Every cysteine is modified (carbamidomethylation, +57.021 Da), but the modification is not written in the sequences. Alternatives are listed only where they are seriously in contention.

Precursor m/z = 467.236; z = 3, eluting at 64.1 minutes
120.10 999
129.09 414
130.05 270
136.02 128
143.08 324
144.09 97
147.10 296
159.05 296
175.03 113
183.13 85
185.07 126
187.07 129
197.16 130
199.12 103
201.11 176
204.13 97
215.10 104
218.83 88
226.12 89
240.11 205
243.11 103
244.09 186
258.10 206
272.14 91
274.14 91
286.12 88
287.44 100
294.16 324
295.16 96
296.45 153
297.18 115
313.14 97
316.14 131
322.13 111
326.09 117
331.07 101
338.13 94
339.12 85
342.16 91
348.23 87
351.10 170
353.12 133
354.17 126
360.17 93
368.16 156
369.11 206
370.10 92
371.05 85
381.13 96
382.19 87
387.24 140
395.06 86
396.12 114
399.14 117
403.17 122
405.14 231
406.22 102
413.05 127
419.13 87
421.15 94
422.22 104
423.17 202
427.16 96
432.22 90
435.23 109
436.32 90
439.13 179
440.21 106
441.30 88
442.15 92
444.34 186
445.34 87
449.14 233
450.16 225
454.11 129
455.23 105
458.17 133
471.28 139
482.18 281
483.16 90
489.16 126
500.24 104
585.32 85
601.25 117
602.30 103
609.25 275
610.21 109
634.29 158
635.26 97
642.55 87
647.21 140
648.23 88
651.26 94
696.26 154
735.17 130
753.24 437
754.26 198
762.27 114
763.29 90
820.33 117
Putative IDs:
* EKELFGSWEFK, 0.99
Formula: C67H94N14O19 | Monoisotopic mass: 1398.6820 Da | Explained intensity: 35% | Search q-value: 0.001 | Taxon: Exaiptasia diaphana | Neutral mass: 1398.686 Da
Explained peaks: 120.10 (imm. F) | 753.24 (y6) | 129.09 (y1-H2O) | 294.16 (y2) | 159.05 (imm. W) | 147.10 (y1) | 482.18 (b4-H2O) | 609.25 (y4) | 405.14 (y3-H2O) | 258.10 (b2) | 240.11 (b2-H2O) | 423.17 (y3) | 754.26 (y6 iso1) | 696.26 (y5) | 647.21 (b5) | 387.24 (b3 or b7-H2O²⁺) | 489.16 (b8²⁺) | 396.12 (b7²⁺) | 610.21 (y4 iso1) | 500.24 (b4)

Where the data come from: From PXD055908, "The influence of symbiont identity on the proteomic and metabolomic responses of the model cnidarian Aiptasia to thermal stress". Species sampled: Exaiptasia diaphana. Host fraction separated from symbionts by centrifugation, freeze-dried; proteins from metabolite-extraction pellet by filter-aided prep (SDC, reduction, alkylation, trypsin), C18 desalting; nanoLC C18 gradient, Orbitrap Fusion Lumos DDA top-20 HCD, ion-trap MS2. Sample conditions: material: host tissue fraction (symbionts removed). The enzyme used for digestion was trypsin. Data were collected with HCD fragmentation on Orbitrap Fusion Lumos. Low-resolution MS/MS; allow 0.5 m/z on fragment masses.